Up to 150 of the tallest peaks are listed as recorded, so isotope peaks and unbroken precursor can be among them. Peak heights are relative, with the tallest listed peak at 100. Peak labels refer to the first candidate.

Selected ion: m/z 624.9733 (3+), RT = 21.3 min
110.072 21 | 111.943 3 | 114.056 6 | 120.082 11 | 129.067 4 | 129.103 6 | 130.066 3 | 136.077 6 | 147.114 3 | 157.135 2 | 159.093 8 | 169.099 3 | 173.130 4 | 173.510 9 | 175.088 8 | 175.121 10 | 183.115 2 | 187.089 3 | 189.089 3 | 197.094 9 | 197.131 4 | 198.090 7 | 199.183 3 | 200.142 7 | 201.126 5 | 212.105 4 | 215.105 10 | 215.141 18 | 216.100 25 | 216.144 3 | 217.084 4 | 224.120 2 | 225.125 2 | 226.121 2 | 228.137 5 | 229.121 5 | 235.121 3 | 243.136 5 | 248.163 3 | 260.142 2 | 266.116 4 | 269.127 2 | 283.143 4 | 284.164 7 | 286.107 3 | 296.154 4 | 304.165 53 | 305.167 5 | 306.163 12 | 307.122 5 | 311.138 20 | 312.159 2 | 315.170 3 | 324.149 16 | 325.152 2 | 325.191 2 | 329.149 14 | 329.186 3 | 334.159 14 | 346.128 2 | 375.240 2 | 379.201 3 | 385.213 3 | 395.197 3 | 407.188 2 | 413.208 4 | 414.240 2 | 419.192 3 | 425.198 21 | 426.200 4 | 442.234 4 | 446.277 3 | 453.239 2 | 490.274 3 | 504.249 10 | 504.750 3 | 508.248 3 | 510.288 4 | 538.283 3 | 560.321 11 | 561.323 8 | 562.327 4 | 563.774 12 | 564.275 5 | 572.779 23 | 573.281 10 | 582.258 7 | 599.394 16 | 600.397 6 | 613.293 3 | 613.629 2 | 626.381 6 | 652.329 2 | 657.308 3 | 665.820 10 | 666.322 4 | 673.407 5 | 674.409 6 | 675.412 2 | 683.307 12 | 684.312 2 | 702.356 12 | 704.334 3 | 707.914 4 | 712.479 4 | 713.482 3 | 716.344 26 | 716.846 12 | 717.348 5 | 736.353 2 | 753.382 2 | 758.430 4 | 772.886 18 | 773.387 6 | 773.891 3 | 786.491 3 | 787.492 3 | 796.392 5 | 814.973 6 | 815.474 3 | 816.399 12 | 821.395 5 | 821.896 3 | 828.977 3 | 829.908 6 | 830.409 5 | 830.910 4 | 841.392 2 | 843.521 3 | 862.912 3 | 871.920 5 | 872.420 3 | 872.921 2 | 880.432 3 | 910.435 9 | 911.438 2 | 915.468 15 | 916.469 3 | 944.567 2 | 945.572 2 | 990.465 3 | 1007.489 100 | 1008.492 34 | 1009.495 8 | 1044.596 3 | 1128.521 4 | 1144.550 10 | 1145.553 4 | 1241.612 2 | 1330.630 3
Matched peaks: 1007.49: y8, 304.17: y2, 1008.49: y8 isotope, 716.34: y11++, 216.10: internal TN, 572.78: y9++, 425.20: b7-NH3++, 110.07: imm H, 311.14: b3-H2O, 215.14: internal IT, 772.89: y12++, 324.15: internal WH, 329.15: b3, 716.85: y11++ isotope, 563.77: y9-H2O++, 683.31: y5, 573.28: y9++ isotope, 215.11: b2, 175.12: y1, 504.25: y8++, 665.82: y10++, 1144.55: y9, 910.44: y7, 197.09: b2-H2O, 159.09: imm W, 1009.50: y8 2nd isotope, 582.26: y4, 198.09: internal TN-H2O, 200.14: internal NI-CO, 829.91: y13++, 114.06: b1, 773.39: y12++ isotope, 136.08: imm Y, 228.14: internal NI, 796.39: y6, 871.92: y14-NH3++, 830.41: y13++ isotope, 821.40: y13-NH3++, 717.35: y11++ 2nd isotope, 305.17: y2 isotope, 564.28: y9-H2O++ isotope, 442.23: b4, 1145.55: y9 isotope, 296.15: internal WH-CO, 830.91: y13++ 2nd isotope, 212.11: internal PN, 666.32: y10++ isotope, 197.13: internal IT-H2O, 329.19: internal TNI, 704.33: internal PNLTYD, 821.90: y13-NH3++ isotope, 235.12: internal HP, 538.28: internal ITWH, 990.47: y8-NH3, 504.75: y8++ isotope, 657.31: y10-NH3++, 419.19: y3, 1330.63: y10, 773.89: y12++ 2nd isotope, 872.42: y14-NH3++ isotope, 216.14: internal IT isotope, 880.43: y14++, 414.24: a4, 841.39: b14-NH3++, 325.19: internal PNL, 911.44: y7 isotope, 684.31: y5 isotope, 872.92: y14-NH3++ 2nd isotope, 325.15: internal WH isotope
Best hit: (+42.01)-ATNITWHPNLTYDER 0.99
Modifications: acetylation on the N-terminus; Share of listed intensity explained: 66%; Backbone bonds with an ion: 14 of 14; From protein: Adenylyl-sulfate kinase (MET14, Q02196); Position in protein: 2-16; Taxon: Saccharomyces cerevisiae; Measured neutral mass: 1871.898 Da
Likely co-fragmented peptide: EILDLNKQELINASIR/3 at m/z 623.69, with 243.14: b2, 375.24: y3, 446.28: y4, 560.32: y5, 673.41: y6, 786.49: y7

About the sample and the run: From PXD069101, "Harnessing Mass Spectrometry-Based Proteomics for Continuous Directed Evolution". This one is from Saccharomyces cerevisiae. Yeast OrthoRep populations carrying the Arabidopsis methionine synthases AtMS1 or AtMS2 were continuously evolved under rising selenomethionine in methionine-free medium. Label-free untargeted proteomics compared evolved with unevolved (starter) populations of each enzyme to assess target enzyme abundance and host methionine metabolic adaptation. Experimental condition: method: nano C18 LC, Orbitrap Fusion DDA, label-free. Enzymatic digestion was performed using trypsin. The spectra were recorded with HCD fragmentation.